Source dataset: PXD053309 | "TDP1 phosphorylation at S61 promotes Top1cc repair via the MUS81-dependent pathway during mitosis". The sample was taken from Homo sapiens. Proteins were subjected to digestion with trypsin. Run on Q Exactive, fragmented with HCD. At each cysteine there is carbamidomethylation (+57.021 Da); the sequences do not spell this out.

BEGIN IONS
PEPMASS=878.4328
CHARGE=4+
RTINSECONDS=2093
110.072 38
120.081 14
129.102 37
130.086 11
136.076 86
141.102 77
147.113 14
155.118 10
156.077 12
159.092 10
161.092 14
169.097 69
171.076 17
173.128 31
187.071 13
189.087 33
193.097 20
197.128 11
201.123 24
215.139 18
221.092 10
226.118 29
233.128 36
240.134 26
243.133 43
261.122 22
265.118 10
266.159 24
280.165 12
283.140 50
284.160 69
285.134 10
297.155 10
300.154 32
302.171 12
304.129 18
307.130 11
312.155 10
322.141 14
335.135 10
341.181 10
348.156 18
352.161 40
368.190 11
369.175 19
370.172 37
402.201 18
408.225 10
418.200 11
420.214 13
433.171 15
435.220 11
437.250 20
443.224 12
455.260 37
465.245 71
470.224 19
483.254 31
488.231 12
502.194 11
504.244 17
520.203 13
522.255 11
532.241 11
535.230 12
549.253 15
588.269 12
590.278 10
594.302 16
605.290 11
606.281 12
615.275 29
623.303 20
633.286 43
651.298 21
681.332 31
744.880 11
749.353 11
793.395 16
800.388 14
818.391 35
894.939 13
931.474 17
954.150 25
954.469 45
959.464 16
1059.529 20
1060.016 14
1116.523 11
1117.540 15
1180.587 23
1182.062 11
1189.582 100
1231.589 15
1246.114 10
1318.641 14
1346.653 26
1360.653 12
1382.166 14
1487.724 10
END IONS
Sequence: TSLEGYPAGGSLPYSIQ(deam)TAEKQNWLHSYFHK
Estimated confidence: weak, 50%
Other possibilities: TSLEGYPAGGSLPYSIQTAEKQ(deam)NWLHSYFHK - weak, 40%; TSLEGYPAGGSLPYSIQTAEKQN(deam)WLHSYFHK - very weak, 5%
Same sequence; the site is what is uncertain.
Species: Homo sapiens
Matched peaks (best match): 110.072: H immonium, 120.081: F immonium, 129.102: y1-H2O, 130.086: y1-NH3, 136.076: Y immonium, 147.113: y1, 159.092: W immonium, 161.092: a2, 171.076: b2-H2O, 189.087: b2, 226.118: internal PAG, 266.159: y2-H2O, 283.140: internal PAGG, 284.160: b3-H2O, 300.154: internal LEG, 302.171: b3, 348.156: internal PYS, 370.172: internal PAGGS, 470.224: b5-H2O, 483.254: internal PAGGSL, 488.231: b5, 535.230: internal HSYF, 590.278: internal PYSIQ(deam), 594.302: y4, 623.303: a6, 633.286: b6-H2O, 651.298: b6, 681.332: y5, 793.395: y19^3+, 800.388: y6-H2O, 818.391: y6, 894.939: y14^2+, 931.474: y7, 954.150: y25^3+, 959.464: y15^2+, 1059.529: y17^2+, 1117.540: y8, 1180.587: y19-H2O^2+, 1189.582: y19^2+, 1231.589: y9, 1246.114: y20^2+, 1346.653: y23^2+, 1382.166: y24^2+